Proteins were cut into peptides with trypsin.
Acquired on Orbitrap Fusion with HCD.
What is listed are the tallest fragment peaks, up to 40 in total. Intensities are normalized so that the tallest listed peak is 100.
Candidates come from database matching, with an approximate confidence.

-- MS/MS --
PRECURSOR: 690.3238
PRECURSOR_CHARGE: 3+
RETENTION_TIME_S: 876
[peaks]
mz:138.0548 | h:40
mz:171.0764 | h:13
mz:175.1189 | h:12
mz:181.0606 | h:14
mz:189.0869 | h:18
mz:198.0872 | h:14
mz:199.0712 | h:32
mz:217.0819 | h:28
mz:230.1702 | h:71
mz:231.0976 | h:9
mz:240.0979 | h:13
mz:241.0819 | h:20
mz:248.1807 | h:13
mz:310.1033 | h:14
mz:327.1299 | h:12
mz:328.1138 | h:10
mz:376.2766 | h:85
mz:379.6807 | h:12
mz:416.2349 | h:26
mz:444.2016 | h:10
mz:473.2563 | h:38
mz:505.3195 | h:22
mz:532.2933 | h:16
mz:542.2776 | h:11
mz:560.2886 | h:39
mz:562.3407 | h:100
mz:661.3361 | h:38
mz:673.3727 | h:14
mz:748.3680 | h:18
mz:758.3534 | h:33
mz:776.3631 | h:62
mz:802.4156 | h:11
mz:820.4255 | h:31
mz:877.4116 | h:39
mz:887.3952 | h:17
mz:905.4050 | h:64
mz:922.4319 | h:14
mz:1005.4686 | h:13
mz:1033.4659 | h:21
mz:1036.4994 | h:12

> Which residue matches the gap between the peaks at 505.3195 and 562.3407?
Delta = 57.0212; match: glycine (G) (residue mass 57.0215).

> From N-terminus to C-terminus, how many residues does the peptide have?
Residues: 15.

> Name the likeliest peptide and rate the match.
[TMT6plex]-GEGSESEQSEEEGEK[TMT6plex]
Estimated confidence: 0.99
Other possibilities: none

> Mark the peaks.
562.3407: y(3); 376.2766: y(1); 230.1702: tag ion; 905.4050: b(7); 776.3631: b(6); 877.4116: a(7); 560.2886: b(4); 473.2563: b(3); 758.3534: b(6)-18; 199.0712: int. SE-18; 820.4255: y(5); 217.0819: int. SE; 416.2349: b(2); 505.3195: y(2); 1033.4659: b(8); 748.3680: a(6); 189.0869: int. SE-28; 887.3952: b(7)-18; 532.2933: a(4); 673.3727: y(4)-18; 1005.4686: a(8); 1036.4994: y(7); 802.4156: y(5)-18; 542.2776: b(4)-18

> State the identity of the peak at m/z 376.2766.
m/z 376.2766, ion y(1), the last residue (K), charge 1+.

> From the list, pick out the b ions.
b2, b3, b4, b6, b7 and b8.

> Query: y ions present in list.
y1, y2, y3, y5 and y7.